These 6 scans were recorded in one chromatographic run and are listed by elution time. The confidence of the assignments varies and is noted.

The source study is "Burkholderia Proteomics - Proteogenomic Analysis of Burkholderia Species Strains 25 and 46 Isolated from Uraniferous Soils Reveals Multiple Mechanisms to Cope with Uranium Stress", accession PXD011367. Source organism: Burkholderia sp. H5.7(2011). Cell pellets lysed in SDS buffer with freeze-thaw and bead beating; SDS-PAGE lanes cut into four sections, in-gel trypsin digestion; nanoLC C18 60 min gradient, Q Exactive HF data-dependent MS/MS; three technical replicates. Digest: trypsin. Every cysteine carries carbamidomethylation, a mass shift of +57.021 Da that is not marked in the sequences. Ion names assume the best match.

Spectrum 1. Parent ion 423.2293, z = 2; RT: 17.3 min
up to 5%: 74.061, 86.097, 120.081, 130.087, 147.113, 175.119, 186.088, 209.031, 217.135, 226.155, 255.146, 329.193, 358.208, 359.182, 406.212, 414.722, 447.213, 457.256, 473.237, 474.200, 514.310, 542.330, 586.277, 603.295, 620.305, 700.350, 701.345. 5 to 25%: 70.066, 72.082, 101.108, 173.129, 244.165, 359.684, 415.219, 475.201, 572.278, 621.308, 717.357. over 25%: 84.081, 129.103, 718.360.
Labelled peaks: 147.11 = y1 +K, 244.17 = y2 +P, 358.21 = y3 +N, 473.24 = y4 +D, 620.31 = y5 +F, 717.36 = y6 +P, 359.18 = y6++, 226.16 = b2 +KP, 129.10 = y1-H2O, 130.09 = y1-NH3, 101.11 = a1, 70.07 = immonium P, 84.08 = immonium K-NH3, 120.08 = immonium F
Proposed peptide: KPFDNPK
Conf.: 95%
Alternatives: none found
PTMs: none | Precursor mass error: -0.3 ppm | Bonds covered: 6 of 6 | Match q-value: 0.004 | Peptide ends: one end was not made by the enzyme

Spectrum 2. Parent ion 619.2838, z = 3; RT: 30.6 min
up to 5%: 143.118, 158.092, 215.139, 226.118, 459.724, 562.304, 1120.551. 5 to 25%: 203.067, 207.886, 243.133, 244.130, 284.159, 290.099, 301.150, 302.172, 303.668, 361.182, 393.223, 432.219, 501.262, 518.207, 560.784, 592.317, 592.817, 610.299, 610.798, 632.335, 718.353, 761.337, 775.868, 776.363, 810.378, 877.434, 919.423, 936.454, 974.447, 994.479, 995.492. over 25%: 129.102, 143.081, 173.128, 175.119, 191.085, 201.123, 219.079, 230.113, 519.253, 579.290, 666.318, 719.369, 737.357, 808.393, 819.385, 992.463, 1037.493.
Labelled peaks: 175.12 = y1 +R, 361.18 = y3 +AD, 432.22 = y4 +A, 519.25 = y5 +S, 632.34 = y6 +L, 719.37 = y7 +S, 877.43 = y9 +GT, 992.46 = y10 +N[Deamidated], 1120.55 = y11 +K, 560.78 = y11++, 718.35 = y14++ +SLD, 775.87 = y15++ +D, 819.39 = y16++ +S, 219.08 = b2 +SM, 158.09 = y1-NH3, 974.45 = y10-H2O, 666.32 = y13-NH3++, 810.38 = y16-H2O++, 191.09 = a2, 143.08 = internal AA, 173.13 = internal SL-CO, 201.12 = internal SL, 203.07 = internal SD, 230.11 = internal SAA, 244.13 = internal DK, 284.16 = internal TSL-H2O, 290.10 = internal SDS, 301.15 = internal KN[Deamidated]G, 302.17 = internal TSL
Proposed peptide: SMSDSLDKN[Deamidated]GTSLSAADR
Conf.: 99%
Alternatives: none found
PTMs: deamidation on N9 | Precursor mass error: +1.6 ppm | Bonds covered: 12 of 17 | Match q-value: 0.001

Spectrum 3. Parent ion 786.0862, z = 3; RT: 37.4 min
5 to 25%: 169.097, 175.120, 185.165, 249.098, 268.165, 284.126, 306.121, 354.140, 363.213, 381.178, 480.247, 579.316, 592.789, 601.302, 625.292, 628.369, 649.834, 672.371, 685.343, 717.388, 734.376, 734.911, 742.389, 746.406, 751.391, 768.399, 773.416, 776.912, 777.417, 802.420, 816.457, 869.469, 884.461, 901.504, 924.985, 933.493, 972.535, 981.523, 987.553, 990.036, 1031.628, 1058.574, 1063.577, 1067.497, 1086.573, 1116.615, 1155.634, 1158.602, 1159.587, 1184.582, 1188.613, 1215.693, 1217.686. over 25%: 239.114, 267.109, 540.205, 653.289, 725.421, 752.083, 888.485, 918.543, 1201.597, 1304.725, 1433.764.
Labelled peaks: 628.37 = y6, 725.42 = y7 +P, 363.21 = y7++, 888.49 = y8 +Y, 987.55 = y9 +V, 1058.57 = y10 +A, 1155.63 = y11 +P, 802.42 = b6, 901.50 = b7 +V, 972.54 = b8 +A, 1086.57 = b9 +N, 1201.60 = b10 +D, 601.30 = b10++, 649.83 = b11++ +P, 685.34 = b12++ +A, 884.46 = b7-NH3, 1184.58 = b10-NH3, 592.79 = b10-NH3++, 268.17 = internal PAV, 284.13 = internal DPA, 381.18 = internal PPAD, 480.25 = internal PPADV, 579.32 = internal PPADVV
Proposed peptide: K[Carbamyl]YVRPDVANDPAVYPPADVVK
Conf.: 80%
Alternatives: [Carbamyl]-KYVRPDVANDPAVYPPADVVK (prob. 5%)

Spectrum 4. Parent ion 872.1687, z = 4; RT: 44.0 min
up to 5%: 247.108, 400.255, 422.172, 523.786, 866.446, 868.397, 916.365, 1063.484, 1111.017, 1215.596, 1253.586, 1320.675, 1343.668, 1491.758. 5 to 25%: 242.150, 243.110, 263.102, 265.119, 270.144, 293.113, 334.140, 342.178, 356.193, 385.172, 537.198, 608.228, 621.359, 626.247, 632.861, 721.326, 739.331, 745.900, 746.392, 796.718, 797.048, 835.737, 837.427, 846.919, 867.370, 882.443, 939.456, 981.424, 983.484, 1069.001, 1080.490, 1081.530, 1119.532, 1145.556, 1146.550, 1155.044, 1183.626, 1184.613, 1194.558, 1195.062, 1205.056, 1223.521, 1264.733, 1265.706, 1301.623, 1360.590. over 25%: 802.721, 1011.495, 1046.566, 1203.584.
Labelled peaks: 1046.57 = y9, 523.79 = y9++, 293.11 = b2 +EY, 626.25 = b5 +FDA, 739.33 = b6 +L, 981.42 = b8 +QN, 1080.49 = b9 +V, 422.17 = b3-H2O, 537.20 = b4-H2O, 608.23 = b5-H2O, 721.33 = b6-H2O, 1063.48 = b9-NH3, 265.12 = a2, 270.14 = internal PAT, 334.14 = internal FDA, 342.18 = internal QNV, 356.19 = internal LQN, 385.17 = internal PATD
Proposed peptide: EYFDALQNVPATDGTSASDVAHFPIVESFAQR isolated at M+3
Conf.: 50%
Alternatives: EYFDALQN[Deamidated]VPATDGTSASDVAHFPIVESFAQR isolated at M+2 (prob. 5%)

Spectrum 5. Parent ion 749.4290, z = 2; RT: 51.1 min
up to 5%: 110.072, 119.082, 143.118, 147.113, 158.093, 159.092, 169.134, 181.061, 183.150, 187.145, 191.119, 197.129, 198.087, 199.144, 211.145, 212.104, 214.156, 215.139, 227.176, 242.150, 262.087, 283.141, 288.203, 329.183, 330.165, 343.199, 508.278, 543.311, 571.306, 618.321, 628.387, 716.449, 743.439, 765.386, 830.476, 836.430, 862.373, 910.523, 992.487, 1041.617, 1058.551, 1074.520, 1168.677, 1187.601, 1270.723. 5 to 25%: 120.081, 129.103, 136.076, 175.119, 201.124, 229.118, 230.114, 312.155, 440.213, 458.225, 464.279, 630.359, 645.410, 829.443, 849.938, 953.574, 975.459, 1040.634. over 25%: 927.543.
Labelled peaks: nothing assigned
Proposed peptide: no peptide assigned

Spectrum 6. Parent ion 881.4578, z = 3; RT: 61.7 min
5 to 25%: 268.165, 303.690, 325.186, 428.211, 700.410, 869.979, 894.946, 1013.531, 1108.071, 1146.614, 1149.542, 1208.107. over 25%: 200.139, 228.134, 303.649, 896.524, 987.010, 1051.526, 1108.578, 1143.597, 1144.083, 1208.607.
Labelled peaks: 700.41 = y7, 896.52 = y9 +PV, 894.95 = y17++, 987.01 = y19++ +AI, 1051.53 = y20++ +E, 1108.07 = y21++ +I, 1143.60 = y22++ +A, 1208.11 = y23++ +E, 228.13 = b2 +NL, 428.21 = b4 +EA, 200.14 = a2, 325.19 = internal PVQ, 1208.61 = y23++ isotope
Proposed peptide: NLEAIEAILDEVGDEIPVQLGGGIR + a sodium ion in place of a proton (+21.982 Da) (site open)
Conf.: 40%
Alternatives: none found